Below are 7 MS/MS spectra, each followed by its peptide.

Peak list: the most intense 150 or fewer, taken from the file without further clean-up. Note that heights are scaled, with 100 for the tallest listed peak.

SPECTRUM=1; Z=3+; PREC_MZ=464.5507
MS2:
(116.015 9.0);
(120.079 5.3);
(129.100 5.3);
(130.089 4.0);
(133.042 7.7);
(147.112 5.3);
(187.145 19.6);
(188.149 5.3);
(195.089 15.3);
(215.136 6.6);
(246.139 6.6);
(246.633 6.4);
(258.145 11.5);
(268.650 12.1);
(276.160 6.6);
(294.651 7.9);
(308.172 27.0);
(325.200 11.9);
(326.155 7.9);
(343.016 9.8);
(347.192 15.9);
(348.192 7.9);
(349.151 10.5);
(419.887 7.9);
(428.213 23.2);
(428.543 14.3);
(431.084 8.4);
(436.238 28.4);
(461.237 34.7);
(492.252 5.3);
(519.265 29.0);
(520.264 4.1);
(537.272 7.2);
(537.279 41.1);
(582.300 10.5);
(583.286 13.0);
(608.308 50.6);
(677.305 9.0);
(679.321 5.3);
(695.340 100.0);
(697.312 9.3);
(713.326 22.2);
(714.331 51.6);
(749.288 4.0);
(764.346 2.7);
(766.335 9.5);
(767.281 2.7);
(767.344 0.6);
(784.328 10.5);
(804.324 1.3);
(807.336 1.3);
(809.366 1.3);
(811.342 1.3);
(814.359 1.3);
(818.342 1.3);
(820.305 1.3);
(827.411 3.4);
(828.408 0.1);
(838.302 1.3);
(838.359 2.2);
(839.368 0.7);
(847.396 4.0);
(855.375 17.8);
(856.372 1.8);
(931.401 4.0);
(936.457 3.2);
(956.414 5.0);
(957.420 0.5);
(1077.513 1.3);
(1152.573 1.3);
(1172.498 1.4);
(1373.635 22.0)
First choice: GHLQTC[+57.0215]SFNAEK, 0.99
Backbone bonds with an ion: 10 of 11
Assigned peaks:
120.08  immonium F
130.09  y1-17
133.04  immonium C(cam)
147.11  y1
195.09  b2
258.15  y2-18
276.16  y2
308.17  b3
347.19  y3
348.19  y3 13C
349.15  b6(2+)
436.24  b4
461.24  y4
519.27  b5-18
520.26  b5-18 13C
537.28  b5
608.31  y5
695.34  y6
697.31  b6
766.34  b7-18
767.34  b7-18 13C
784.33  b7
855.38  y7
856.37  y7 13C
931.40  b8
956.41  y8
957.42  y8 13C

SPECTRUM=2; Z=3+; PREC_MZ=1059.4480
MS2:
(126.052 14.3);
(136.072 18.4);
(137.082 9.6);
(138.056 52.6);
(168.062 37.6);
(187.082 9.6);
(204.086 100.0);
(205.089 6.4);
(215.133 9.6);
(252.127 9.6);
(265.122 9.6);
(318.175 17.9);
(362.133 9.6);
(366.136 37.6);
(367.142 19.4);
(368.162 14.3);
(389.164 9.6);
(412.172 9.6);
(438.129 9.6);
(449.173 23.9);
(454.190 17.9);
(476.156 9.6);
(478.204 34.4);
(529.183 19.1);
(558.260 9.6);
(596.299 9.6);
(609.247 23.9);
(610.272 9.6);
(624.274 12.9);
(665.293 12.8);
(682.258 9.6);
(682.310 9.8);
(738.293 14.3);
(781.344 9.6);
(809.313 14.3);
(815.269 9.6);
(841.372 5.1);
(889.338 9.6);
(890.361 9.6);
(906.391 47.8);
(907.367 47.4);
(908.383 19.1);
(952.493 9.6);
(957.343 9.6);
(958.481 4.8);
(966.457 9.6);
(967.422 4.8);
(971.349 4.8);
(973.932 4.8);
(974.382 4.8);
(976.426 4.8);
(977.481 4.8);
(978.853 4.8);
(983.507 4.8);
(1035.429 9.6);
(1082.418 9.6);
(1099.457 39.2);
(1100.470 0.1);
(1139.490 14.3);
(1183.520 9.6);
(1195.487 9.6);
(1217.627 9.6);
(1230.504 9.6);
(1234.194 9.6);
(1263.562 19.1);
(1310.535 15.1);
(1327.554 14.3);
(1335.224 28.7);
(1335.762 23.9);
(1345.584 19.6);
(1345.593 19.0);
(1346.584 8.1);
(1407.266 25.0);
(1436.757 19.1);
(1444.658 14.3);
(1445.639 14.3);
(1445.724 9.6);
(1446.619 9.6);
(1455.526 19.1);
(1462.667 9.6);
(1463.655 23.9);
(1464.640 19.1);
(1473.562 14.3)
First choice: VC[+57.0215]INHLC[+57.0215]SDYTVLEYNC[+57.0215]EPAEMC[+57.0215]NGK, 0.90
Backbone bonds with an ion: 10 of 25
Assigned peaks:
318.18  y3
478.20  y4
609.25  y5
738.29  y6
809.31  y7
889.34  y8-17
906.39  y8
907.37  y15(2+)
967.42  b8-17
1035.43  y9
1082.42  b9-17
1099.46  b9
1345.58  b11-18
1346.58  b11-18 13C
1444.66  b12-18
1445.64  b12-17
1455.53  y12-17
1462.67  b12

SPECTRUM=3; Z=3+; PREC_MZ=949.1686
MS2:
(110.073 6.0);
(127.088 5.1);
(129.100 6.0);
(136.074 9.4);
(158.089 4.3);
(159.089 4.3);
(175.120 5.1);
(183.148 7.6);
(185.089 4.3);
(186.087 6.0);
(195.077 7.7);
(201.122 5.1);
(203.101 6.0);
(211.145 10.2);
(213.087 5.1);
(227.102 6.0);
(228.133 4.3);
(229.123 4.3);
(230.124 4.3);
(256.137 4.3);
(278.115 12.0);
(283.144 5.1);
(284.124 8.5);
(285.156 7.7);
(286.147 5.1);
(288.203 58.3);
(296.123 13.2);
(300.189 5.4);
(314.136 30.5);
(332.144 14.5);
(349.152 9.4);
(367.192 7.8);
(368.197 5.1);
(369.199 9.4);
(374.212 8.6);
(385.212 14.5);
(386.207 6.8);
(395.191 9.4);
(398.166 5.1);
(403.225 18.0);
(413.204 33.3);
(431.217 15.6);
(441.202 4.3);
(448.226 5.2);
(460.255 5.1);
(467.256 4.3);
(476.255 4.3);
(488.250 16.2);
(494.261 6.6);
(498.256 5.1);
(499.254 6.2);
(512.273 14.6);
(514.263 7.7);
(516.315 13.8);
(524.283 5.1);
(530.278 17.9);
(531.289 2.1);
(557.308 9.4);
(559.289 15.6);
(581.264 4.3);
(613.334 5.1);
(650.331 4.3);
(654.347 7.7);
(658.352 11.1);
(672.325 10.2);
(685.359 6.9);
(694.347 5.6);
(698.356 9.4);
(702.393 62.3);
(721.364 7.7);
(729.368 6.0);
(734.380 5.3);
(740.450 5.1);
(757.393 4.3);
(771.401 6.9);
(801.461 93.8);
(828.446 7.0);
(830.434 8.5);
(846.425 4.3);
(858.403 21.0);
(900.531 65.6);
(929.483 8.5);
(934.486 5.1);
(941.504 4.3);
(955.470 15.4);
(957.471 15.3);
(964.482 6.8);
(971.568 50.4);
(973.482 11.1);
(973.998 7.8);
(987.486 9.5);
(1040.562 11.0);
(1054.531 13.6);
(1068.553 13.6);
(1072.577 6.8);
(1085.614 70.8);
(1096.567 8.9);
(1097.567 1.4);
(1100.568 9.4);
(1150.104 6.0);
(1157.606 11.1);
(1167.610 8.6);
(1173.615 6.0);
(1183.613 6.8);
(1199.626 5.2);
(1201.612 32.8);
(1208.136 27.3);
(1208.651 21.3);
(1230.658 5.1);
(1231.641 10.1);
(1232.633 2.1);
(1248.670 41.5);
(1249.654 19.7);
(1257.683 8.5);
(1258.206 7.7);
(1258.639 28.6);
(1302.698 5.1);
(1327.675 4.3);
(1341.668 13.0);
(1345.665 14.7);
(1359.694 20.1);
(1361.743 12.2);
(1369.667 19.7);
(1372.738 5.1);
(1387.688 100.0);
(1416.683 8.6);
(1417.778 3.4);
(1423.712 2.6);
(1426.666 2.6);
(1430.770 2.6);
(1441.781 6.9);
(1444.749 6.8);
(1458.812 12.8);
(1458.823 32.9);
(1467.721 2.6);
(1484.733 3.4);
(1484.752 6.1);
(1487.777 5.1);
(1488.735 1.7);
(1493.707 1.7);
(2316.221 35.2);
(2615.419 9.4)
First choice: ETTVVWDRLTGEPLYNAVVWLDLR, 0.99
Backbone bonds with an ion: 20 of 23
Assigned peaks:
136.07  immonium Y
158.09  y1-17
159.09  immonium W
175.12  y1
183.15  int PL-28
186.09  int NA
201.12  int TV
203.10  a2
211.15  int PL
213.09  b2-18
227.10  int EP
278.12  int YN
284.12  int GEP
285.16  int NAV
288.20  y2
314.14  b3-18
332.14  b3
349.15  int YNA
385.21  y3-18
386.21  y3-17
403.23  y3
413.20  b4-18
431.22  b4
488.25  int PLYN
512.27  b5-18
514.26  int VWLD
516.32  y4
530.28  b5
559.29  int PLYNA
658.35  int PLYNAV
685.36  y5-17
694.35  b12(2+)
698.36  b6-18
702.39  y5
801.46  y6
900.53  y7
964.48  b17-18(2+)
971.57  y8
973.48  b17(2+)
987.49  b8
1072.58  a9
1085.61  y9
1100.57  b9
1150.10  y19-17(2+)
1183.61  b10-18
1199.63  y20-17(2+)
1201.61  b10
1208.14  y20(2+)
1230.66  y10-18
1231.64  y10-17
1248.67  y10
1257.68  y21(2+)
1258.64  b11
1327.68  b23-17(2+)
1359.69  a12
1361.74  y11
1369.67  b12-18
1387.69  b12
1441.78  y12-17
1458.81  y12
1467.72  b13-17
1484.75  b13
2316.22  y19
2615.42  y22

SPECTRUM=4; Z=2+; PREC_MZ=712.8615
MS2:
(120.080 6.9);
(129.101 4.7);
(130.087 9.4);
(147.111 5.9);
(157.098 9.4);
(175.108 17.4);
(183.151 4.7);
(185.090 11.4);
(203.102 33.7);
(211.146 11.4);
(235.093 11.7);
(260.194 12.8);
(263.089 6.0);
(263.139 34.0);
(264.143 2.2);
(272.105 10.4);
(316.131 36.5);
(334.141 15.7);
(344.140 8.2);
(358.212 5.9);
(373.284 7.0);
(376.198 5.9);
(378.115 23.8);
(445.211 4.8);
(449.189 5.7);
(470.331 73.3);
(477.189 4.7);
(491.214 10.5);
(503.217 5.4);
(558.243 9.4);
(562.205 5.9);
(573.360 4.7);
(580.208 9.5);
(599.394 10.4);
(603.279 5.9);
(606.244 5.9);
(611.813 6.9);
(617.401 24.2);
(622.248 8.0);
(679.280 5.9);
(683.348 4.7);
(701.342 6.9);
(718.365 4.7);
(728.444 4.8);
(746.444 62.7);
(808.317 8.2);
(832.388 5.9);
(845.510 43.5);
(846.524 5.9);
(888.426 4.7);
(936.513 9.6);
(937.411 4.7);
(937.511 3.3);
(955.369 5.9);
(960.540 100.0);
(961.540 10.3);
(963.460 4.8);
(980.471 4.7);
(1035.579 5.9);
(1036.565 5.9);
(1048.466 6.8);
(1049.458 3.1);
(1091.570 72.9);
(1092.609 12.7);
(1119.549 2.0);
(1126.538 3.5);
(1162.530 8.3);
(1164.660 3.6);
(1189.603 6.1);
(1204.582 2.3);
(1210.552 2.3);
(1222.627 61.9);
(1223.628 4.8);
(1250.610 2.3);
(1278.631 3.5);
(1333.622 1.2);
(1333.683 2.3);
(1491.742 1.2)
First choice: TTMMDVEFPLIK, 0.99
Backbone bonds with an ion: 10 of 11
Assigned peaks:
120.08  immonium F
129.10  y1-18
130.09  y1-17
147.11  y1
175.11  a2
185.09  b2-18
203.10  b2
235.09  int MM-28
260.19  y2
263.09  int MM
316.13  b3-18
334.14  b3
358.21  int FPL
373.28  y3
378.12  int MMD
470.33  y4
491.21  int DVEF
562.21  b5-18
580.21  b5
611.81  y10(2+)
617.40  y5
679.28  b6
728.44  y6-18
746.44  y6
808.32  b7
845.51  y7
960.54  y8
961.54  y8 13C
1091.57  y9
1222.63  y10
1223.63  y10 13C
1250.61  a11
1278.63  b11

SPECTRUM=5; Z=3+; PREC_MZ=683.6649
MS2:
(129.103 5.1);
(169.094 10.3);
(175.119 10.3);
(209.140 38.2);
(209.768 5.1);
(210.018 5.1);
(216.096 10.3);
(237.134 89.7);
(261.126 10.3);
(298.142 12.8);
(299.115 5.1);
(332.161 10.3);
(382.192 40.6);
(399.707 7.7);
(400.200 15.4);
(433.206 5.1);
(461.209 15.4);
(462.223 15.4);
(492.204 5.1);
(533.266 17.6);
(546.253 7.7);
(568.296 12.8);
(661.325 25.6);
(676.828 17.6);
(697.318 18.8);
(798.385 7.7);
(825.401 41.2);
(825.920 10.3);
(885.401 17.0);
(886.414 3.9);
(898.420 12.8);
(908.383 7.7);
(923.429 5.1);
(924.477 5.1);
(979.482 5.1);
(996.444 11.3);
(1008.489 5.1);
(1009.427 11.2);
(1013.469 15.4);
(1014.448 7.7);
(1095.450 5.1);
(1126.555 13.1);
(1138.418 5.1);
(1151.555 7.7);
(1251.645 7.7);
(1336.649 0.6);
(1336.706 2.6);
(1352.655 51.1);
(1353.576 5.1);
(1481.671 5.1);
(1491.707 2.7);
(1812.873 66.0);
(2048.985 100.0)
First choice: HVYPAEPELQSHQASAER, 0.99
Backbone bonds with an ion: 12 of 17
Assigned peaks:
175.12  y1
209.14  a2
216.10  int QS
237.13  b2
298.14  int PAE
332.16  int YPA
382.19  b3-18
400.20  b3
462.22  y4
533.27  y5
568.30  b5
661.33  y6
676.83  y12(2+)
697.32  b6
798.39  y7
825.40  y15(2+)
885.40  y8
898.42  y16-17(2+)
923.43  b8
996.44  y9-17
1013.47  y9
1126.56  y10
1352.66  y12
1481.67  y13
1812.87  y16
2048.99  precursor

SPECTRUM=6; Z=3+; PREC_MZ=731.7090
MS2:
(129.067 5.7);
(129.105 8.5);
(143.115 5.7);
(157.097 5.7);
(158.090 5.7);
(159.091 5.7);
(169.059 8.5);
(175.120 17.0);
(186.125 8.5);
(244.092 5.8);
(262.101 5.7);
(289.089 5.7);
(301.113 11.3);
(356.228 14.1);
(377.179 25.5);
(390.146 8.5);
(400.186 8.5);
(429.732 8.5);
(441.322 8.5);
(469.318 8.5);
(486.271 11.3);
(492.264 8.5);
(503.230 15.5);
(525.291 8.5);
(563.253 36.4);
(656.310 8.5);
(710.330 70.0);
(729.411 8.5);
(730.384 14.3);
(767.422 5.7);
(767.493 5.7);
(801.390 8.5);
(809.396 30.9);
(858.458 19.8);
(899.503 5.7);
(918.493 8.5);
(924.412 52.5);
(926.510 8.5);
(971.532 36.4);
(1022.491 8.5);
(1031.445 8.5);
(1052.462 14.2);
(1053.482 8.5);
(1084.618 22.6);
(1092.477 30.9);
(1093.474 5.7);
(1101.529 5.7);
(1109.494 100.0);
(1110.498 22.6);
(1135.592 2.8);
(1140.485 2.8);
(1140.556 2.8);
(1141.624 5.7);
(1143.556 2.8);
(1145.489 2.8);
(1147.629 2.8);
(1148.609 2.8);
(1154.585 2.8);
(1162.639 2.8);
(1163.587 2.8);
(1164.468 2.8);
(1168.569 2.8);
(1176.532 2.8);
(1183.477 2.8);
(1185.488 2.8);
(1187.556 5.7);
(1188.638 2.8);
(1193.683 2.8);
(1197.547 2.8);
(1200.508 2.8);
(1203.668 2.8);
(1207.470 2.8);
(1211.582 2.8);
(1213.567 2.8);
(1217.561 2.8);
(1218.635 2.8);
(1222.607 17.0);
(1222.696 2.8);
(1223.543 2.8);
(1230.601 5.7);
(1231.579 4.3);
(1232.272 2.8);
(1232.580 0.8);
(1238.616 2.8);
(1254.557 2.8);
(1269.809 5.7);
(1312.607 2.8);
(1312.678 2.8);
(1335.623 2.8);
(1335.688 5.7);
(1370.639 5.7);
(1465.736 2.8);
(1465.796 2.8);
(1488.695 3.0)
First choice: GKGILTC[+57.0215]QLIGQDVFWSDR, 0.99
Backbone bonds with an ion: 13 of 18
Assigned peaks:
158.09  y1-17
159.09  immonium W
175.12  y1
186.13  b2
244.09  int QD
301.11  int GQD
356.23  b4
377.18  y3
390.15  int TC[+57.0215]Q
400.19  int GQDV
429.73  b8(2+)
441.32  a5
469.32  b5
486.27  b9(2+)
503.23  int LTC[+57.0215]Q
563.25  y4
710.33  y5
809.40  y6
858.46  b8
924.41  y7
971.53  b9
1052.46  y8
1084.62  b10
1092.48  y9-17
1093.47  y9-17 13C
1109.49  y9
1110.50  y9 13C
1141.62  b11
1222.61  y10
1335.69  y11
1465.80  b14-18

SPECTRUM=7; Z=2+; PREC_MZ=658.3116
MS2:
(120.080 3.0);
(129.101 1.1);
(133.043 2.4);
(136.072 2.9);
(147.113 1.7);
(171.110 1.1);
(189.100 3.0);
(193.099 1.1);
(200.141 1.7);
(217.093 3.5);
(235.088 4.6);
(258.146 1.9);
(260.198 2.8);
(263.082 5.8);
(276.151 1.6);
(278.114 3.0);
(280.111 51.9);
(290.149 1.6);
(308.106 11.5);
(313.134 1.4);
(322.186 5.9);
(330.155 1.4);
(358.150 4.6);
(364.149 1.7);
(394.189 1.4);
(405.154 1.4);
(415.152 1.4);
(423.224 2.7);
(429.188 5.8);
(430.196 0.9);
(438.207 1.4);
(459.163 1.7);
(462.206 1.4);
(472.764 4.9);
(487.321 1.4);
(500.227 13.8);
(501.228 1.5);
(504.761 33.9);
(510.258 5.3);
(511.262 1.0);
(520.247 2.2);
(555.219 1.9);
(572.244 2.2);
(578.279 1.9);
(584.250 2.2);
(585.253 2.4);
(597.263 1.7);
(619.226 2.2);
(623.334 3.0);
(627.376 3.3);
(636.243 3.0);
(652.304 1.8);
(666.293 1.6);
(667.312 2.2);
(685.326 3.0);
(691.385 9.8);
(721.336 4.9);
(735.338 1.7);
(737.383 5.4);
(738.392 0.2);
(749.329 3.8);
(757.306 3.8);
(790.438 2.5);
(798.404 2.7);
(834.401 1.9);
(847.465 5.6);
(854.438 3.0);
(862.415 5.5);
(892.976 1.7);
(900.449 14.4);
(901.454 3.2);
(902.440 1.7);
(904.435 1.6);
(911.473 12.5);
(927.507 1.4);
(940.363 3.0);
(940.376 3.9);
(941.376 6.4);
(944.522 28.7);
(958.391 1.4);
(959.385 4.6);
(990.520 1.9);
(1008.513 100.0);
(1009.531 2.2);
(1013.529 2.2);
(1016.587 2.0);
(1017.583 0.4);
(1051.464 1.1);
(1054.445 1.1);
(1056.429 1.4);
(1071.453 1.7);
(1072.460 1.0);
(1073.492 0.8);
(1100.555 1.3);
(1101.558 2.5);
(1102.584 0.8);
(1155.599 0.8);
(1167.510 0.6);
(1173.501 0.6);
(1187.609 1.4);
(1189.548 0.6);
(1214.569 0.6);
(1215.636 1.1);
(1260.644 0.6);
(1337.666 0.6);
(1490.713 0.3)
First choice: C[+57.0215]FPGYGM[+15.9949]NILK, 0.99
Backbone bonds with an ion: 8 of 10
Assigned peaks:
120.08  immonium F
129.10  y1-18
133.04  a1
147.11  y1
260.20  y2
278.11  int GYG
280.11  a2
308.11  b2
405.15  b3
472.76  y9-64(2+)
487.32  y4
504.76  y9(2+)
636.24  int PGYGM[+15.9949]N
691.39  y6
847.47  y8-64
854.44  y7
911.47  y8
944.52  y9-64
1008.51  y9
1056.43  b9
1155.60  y10

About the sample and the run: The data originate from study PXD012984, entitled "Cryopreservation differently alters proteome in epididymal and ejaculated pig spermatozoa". organism=Sus scrofa domesticus. Recorded for this sample: material: spermatozoa. The protein sample was treated with trypsin for digestion. The experiment used TripleTOF 5600 as its mass spectrometer.